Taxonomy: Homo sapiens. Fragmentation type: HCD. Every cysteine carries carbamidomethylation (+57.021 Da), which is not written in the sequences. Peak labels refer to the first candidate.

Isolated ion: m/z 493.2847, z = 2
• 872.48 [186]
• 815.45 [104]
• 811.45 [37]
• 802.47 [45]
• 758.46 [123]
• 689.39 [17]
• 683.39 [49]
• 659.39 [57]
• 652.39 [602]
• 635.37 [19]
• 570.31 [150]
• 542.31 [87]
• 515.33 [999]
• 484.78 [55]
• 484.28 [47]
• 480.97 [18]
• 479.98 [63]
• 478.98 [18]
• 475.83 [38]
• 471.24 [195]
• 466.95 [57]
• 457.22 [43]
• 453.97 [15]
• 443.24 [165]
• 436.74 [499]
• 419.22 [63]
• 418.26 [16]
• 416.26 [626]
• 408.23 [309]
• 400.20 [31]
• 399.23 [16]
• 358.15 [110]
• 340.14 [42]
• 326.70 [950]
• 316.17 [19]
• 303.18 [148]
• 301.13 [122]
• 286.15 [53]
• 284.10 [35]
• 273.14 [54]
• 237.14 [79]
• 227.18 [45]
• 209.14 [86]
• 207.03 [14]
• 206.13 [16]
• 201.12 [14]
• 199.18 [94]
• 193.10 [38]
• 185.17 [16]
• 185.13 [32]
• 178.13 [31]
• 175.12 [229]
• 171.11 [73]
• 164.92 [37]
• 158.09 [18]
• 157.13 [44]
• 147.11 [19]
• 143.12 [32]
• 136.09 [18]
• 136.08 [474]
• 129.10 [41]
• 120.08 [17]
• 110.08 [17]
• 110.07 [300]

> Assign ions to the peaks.
175.12 y1; 303.18 y2; 416.26 y3; 515.33 y4; 652.39 y5; 326.70 y5(2+); 815.45 y6; 408.23 y6(2+); 872.48 y7; 436.74 y7(2+); 171.11 b2; 471.24 b4; 570.31 b5; 683.39 b6; 811.45 b7; 158.09 y1-NH3; 286.15 y2-NH3; 399.23 y3-NH3; 635.37 y5-NH3; 316.17 b3-H2O; 143.12 a2; 443.24 a4; 542.31 a5; 484.28 precursor-H2O(2+); 209.14 int. HV-CO; 237.14 int. HV; 273.14 int. YH-CO; 301.13 int. YH; 358.15 int. GYH; 400.20 int. YHV; 457.22 int. GYHV; 110.07 immonium H; 136.08 immonium Y; 484.78 precursor-H2O(2+) iso1

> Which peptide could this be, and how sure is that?
LGYHVIQR
Estimated confidence: secure, 99%

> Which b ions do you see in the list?
b2, b4, b5, b6 and b7.

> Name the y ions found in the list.
y1, y2, y3, y4, y5, y6 and y7.